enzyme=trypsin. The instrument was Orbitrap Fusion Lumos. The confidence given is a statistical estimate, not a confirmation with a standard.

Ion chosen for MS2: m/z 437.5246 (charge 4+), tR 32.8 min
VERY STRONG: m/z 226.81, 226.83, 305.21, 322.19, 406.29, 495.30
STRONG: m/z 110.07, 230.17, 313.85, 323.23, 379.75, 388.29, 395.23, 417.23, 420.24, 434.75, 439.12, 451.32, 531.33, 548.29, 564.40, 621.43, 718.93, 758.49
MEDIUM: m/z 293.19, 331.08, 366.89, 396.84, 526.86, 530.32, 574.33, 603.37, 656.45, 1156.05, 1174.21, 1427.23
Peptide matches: {"[TMTpro]-DHK[TMTpro]HGLK[TMTpro]": 0.99}
PTMs: a TMTpro tag on the N-terminus, a TMTpro tag on K3 and a TMTpro tag on K7
Calculated monoisotopic mass: 1746.0722 Da
Error: -1.7 ppm
Intensity explained: 33%
Backbone bonds with an ion: 5 of 6
Neutral mass: 1746.069 Da
Fragment assignments: imm(H) at 110.07, cleaved tag at 305.21, y4++ at 379.75, b5+++ at 395.23, b1 at 420.24, y1 at 451.32, b3++ at 495.30, y2 at 564.40, y3 at 621.43, y4 at 758.49